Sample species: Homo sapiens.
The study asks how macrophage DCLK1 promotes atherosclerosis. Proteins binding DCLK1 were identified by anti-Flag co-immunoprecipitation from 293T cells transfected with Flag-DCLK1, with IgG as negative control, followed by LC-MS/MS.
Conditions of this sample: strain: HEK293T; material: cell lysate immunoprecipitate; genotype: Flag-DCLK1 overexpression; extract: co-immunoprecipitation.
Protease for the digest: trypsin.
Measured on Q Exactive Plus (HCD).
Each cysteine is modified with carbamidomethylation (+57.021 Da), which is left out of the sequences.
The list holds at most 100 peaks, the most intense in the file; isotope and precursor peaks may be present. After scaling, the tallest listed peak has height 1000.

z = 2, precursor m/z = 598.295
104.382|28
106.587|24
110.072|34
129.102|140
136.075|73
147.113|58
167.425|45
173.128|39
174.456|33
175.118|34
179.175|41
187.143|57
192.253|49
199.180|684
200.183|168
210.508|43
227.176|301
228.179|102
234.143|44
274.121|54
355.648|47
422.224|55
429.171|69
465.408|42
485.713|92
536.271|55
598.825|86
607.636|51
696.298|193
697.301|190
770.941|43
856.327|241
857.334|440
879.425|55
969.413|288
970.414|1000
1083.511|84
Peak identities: a2 199.18 | b2 227.18 | y8 969.41 | y7 856.33 | y6 696.30 | a2 iso1 200.18 | y1-H2O 129.10 | b2 iso1 228.18 | y1 147.11 | y4 422.22 | y5 536.27 | internal-LC 274.12 | y2 234.14
Leading candidate: LILCCNSTSK - near certain
Modifications: only the fixed ones | Elemental formula: C48H86N14O17S2 | Matched intensity: 47% | From protein: Replication factor C subunit 3 (RFC3, P40938) | Location: 161-170 | Species: Homo sapiens | Precursor neutral mass: 1194.575 Da | Residues whose order the peaks leave open: S7-T8